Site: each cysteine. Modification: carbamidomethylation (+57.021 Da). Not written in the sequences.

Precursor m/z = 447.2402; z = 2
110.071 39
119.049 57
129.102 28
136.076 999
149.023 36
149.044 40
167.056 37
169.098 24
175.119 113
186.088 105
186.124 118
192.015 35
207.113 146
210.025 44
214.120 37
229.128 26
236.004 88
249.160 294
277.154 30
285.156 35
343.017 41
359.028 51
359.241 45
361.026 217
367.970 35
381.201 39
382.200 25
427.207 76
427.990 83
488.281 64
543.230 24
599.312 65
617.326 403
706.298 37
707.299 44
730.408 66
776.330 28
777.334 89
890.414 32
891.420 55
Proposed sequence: YIEELAR - 0.99
Modifications: none
Precursor error: +0.5 ppm
Intensity explained: 55%
Backbone bonds with an ion: 5 of 6
Measured neutral mass: 892.466 Da
Stretches of unproven order: L5-A6
Assigned peaks:
  136.076 imm. Y
  175.119 y1
  229.128 y2-NH3
  249.160 a2
  277.154 b2
  359.241 y3
  488.281 y4
  599.312 y5-H2O
  617.326 y5
  730.408 y6

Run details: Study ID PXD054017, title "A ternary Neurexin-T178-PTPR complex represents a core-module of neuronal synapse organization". Species in the dataset: Mus musculus and Rattus norvegicus. Conditions of this sample: genotype: T178B knockdown (shRNA); treatment: affinity purification with anti-PTPRS; method: Q Exactive HF-X, HCD top25. Cleavage enzyme: trypsin.